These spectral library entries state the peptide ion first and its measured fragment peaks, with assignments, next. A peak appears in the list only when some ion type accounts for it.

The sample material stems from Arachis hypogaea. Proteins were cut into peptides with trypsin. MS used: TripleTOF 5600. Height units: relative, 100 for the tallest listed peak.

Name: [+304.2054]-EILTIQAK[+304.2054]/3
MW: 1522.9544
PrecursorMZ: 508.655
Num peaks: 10
305.213 12 tag ion
434.256 100 b1+
451.312 42 y1+
519.345 15 a2+
522.361 22 y2+
547.332 33 b2+
633.390 12 y3-NH3+
650.425 10 y3+
660.425 22 b3+
743.456 30 b4-H2O+
Match confidence: 99%